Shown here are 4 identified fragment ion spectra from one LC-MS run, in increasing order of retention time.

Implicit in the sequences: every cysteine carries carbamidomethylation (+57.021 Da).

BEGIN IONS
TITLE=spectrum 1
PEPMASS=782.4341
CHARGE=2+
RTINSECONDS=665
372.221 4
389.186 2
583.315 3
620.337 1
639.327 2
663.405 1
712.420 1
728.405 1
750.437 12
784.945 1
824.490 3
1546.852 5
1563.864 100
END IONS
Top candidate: M[Oxidation]LQLHTIKPNPGAK (0.90)
What each peak is:
m/z 372.22: y4
m/z 389.19: b3
m/z 583.32: y6
m/z 639.33: b5
m/z 750.44: parent-CH4SO^2
m/z 824.49: y8
m/z 1563.86: parent

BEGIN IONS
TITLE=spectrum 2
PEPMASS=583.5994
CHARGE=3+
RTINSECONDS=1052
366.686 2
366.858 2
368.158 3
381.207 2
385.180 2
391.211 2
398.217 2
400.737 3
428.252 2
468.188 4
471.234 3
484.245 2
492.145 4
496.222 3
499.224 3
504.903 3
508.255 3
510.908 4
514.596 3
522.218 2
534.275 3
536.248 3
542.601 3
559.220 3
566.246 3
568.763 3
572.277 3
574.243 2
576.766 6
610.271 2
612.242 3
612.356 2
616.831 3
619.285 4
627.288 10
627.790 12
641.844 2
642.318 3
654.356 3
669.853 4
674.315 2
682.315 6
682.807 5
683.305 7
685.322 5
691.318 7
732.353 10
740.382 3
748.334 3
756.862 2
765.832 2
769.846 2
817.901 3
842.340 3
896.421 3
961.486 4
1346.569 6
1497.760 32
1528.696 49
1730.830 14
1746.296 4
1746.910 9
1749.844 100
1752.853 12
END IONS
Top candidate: GYFQTEQYFLHCR (0.90)
What each peak is:
m/z 366.69: y5^2
m/z 368.16: b3
m/z 398.22: int. FLH
m/z 496.22: b4
m/z 522.22: int. TEQY
m/z 576.77: y8^2
m/z 627.29: y9^2
m/z 627.79: y9^2 iso1
m/z 682.32: y10-H2O^2
m/z 682.81: y10-NH3^2
m/z 683.31: y10-NH3^2 iso1
m/z 691.32: y10^2
m/z 732.35: y5
m/z 1528.70: y11

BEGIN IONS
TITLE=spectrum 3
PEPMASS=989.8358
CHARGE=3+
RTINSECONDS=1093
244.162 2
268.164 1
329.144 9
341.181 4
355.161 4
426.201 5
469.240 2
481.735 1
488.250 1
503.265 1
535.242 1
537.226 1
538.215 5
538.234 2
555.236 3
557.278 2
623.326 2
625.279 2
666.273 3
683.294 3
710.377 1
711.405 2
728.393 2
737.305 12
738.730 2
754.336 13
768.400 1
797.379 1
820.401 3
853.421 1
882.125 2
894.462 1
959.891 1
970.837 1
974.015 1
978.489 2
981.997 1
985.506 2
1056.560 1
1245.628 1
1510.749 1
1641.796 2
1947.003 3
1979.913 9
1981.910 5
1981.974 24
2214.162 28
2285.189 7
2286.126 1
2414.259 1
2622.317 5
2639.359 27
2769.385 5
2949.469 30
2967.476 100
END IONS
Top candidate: QAEPEQAPAVISDATTIGEGYKPAVAEPK (0.90)
What each peak is:
m/z 244.16: y2
m/z 268.16: int. PAV
m/z 329.14: b3
m/z 355.16: int. PEQ
m/z 426.20: b4
m/z 537.23: b5-H2O
m/z 538.22: b5-NH3
m/z 555.24: b5
m/z 623.33: y12^2
m/z 666.27: b6-NH3
m/z 683.29: b6
m/z 711.41: y7
m/z 737.31: b7-NH3
m/z 754.34: b7
m/z 974.02: y19^2
m/z 1245.63: y12
m/z 1947.00: y19
m/z 2214.16: y22
m/z 2285.19: y23
m/z 2622.32: y26-NH3
m/z 2639.36: y26
m/z 2967.48: parent

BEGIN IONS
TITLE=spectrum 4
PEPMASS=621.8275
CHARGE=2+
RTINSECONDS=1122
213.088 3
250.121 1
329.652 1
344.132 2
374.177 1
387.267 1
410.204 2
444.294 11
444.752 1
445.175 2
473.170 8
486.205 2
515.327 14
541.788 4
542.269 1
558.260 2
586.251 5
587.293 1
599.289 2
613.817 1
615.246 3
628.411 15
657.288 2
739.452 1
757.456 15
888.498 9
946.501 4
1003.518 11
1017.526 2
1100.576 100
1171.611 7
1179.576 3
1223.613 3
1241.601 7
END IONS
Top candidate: AAPDMELAGIVR (0.99)
What each peak is:
m/z 213.09: int. PD
m/z 374.18: int. MEL
m/z 387.27: y3
m/z 444.29: y4
m/z 444.75: y8^2
m/z 473.17: int. PDME
m/z 486.21: b5
m/z 515.33: y5
m/z 541.79: y10-H2O^2
m/z 542.27: y10-NH3^2
m/z 586.25: int. PDMEL
m/z 615.25: b6
m/z 628.41: y6
m/z 657.29: int. PDMELA
m/z 739.45: y7-H2O
m/z 757.46: y7
m/z 888.50: y8
m/z 1003.52: y9
m/z 1100.58: y10
m/z 1171.61: y11

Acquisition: The material is from Akkermansia muciniphila ATCC BAA-835. Experimental condition: strain: ATCC BAA-835; treatment: monoculture; medium: BHI base medium; material: cell pellet; time: 24 h. The proteins had been digested by trypsin. Spectra from timsTOF Pro.